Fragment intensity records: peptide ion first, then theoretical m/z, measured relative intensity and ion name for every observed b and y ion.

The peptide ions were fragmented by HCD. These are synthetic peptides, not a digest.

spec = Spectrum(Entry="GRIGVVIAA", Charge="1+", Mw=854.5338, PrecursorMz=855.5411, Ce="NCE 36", peak_mz=[214.130,327.214,483.304,582.372,695.456,766.493], intensity=[100,20,38,44,31,36], ann=["b2","b3","b5","b6","b7","b8"])

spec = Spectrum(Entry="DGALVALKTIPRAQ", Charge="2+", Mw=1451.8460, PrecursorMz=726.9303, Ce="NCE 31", peak_mz=[173.056,244.093,357.177,456.245,499.311,527.282,548.846,584.352,605.388,640.366,640.906,669.417,685.399,813.494,869.509,926.578,997.615,1096.684,1209.768], intensity=[9,89,80,29,20,37,29,40,14,11,6,20,66,71,14,54,100,34,3], ann=["b2","b3","b4","b5","y9++","b6","y10++","y5","y11++","b7","y12++","y13++","y6","y7","b9","y8","y9","y10","y11"])

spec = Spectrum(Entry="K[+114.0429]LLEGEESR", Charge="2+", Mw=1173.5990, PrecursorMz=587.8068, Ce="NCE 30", peak_mz=[175.119,262.151,356.229,391.194,469.313,520.236,577.258,598.356,706.300,784.420,819.384,913.463,932.468], intensity=[2,10,18,5,19,2,31,6,43,1,100,2,26], ann=["y1","y2","b2","y3","b3","y4","y5","b4","y6","b6","y7","b7","y8"])

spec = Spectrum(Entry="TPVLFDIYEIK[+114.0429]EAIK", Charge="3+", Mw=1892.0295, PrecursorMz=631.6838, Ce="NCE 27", peak_mz=[147.113,199.108,260.197,298.176,331.234,351.711,408.253,411.260,460.277,472.774,554.306,558.329,610.848,673.356,702.414,741.896,786.440,798.438,815.499,847.972,896.498,944.541,949.503,1078.546,1107.604,1191.630], intensity=[51,19,27,23,7,6,30,15,31,14,30,11,14,61,97,22,100,25,76,25,14,81,69,26,39,15], ann=["y1","b2","y2","b3","y3","y5++","y6++","b4","y4","y7++","y8++","b5","y9++","b6","y5","y11++","b7","y12++","y6","y13++","y14++","y7","b8","b9","y8","b10"])